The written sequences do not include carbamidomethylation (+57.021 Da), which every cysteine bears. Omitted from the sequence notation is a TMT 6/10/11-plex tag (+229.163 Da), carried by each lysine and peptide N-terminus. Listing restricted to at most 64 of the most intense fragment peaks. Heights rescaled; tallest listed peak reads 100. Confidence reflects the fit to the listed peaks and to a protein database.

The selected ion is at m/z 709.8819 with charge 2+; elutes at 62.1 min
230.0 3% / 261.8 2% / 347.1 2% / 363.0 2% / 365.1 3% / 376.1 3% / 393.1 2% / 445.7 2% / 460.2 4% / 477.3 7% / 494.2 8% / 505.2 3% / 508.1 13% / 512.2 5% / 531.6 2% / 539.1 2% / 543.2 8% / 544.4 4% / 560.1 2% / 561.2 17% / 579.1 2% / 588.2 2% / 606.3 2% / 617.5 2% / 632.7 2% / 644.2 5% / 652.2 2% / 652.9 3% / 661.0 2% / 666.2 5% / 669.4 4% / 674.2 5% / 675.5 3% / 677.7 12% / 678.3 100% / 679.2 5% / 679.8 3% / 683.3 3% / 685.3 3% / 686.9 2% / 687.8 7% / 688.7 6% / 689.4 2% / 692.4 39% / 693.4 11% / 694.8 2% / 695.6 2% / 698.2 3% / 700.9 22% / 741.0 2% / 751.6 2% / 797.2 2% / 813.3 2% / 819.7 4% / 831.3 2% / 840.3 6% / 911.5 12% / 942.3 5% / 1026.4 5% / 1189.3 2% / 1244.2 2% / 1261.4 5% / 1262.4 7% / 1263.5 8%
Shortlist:
1. YDASFETK: 99%
PTMs: only the fixed ones
Chemical formula: C59[13C]8H101N11[15N]2O20
Calculated monoisotopic mass: 1417.7495 Da
Error: -0.2 ppm
Bond coverage: 7 of 7
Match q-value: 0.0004
From protein: Destrin (Dstn, Q9R0P5)
Neutral mass: 1417.749 Da
Annotation: 376.1 y1 | 477.3 y2 | 606.3 y3 | 840.3 y5 | 911.5 y6 | 393.1 b1 | 508.1 b2 | 579.1 b3 | 666.2 b4 | 813.3 b5 | 942.3 b6 | 460.2 y2-17 | 561.2 b3-18 | 365.1 a1 | 700.9 p-18^2

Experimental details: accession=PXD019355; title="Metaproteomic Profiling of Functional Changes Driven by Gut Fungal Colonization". The sample originates from Mus musculus. Sample conditions: material: jejunal tissue. Enzyme used for proteolysis: trypsin. Precursors were fragmented using CID; instrument: Orbitrap Fusion Lumos. The fragment scans are low resolution (about ±0.5 m/z).